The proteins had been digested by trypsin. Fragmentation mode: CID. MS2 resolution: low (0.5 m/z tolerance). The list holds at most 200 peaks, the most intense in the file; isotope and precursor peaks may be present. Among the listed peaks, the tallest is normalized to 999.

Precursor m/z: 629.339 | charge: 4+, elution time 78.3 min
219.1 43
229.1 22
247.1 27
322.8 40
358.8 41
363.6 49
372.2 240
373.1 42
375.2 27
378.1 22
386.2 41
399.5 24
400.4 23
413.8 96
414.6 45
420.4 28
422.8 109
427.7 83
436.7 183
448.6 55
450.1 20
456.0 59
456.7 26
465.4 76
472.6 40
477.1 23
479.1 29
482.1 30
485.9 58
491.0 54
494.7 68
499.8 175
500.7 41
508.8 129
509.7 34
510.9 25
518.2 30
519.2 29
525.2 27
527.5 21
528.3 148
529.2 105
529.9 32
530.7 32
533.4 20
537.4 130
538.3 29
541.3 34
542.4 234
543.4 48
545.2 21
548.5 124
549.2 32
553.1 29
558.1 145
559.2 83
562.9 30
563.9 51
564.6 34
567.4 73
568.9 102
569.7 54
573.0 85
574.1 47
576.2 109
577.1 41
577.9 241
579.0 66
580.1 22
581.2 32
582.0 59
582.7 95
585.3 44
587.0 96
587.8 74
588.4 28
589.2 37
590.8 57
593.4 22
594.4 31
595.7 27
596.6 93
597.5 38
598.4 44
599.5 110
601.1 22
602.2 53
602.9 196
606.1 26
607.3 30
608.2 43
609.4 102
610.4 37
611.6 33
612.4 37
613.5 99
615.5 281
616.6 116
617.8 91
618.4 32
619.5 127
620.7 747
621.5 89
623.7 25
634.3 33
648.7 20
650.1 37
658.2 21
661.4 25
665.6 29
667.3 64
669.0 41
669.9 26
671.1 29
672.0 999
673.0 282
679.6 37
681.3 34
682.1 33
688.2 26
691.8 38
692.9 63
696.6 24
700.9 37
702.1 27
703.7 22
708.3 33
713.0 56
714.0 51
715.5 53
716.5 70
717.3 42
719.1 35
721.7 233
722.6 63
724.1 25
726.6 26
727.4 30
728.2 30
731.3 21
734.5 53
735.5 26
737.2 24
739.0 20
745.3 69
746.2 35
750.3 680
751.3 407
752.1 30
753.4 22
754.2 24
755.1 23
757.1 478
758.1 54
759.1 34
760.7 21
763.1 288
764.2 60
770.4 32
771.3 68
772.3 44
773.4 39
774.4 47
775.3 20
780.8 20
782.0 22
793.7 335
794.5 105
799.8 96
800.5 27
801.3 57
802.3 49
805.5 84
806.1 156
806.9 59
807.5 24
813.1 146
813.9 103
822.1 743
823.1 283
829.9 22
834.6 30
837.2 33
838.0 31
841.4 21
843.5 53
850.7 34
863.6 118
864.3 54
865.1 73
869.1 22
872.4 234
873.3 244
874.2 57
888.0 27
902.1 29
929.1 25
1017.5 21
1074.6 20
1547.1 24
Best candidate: VFNHC[Carbamidomethyl]LTGSGVIDWLVSNKLVR
Certainty: high, 99%
Modifications: carbamidomethylation on C5; Molecular formula: C113H180N32O31S; Theoretical neutral mass: 2513.3213 Da; Bond coverage: 11 of 21; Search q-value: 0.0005
Peaks accounted for: 716.5: y6+ | 558.1: y9++ | 615.5: y10++ | 672.0: y11++ | 721.7: y12++ | 750.3: y13++ | 793.7: y14++ | 822.1: y15++ | 548.5: y15+++ | 757.1: y20+++ | 806.1: y21+++ | 247.1: b2+ | 771.3: b6+ | 872.4: b7+ | 436.7: b7++ | 508.8: b9++ | 537.4: b10++ | 587.0: b11++ | 813.1: y15-H2O++ | 863.6: y16-H2O++ | 577.9: b11-H2O++ | 717.3: y6+ 13C | 772.3: b6+ 13C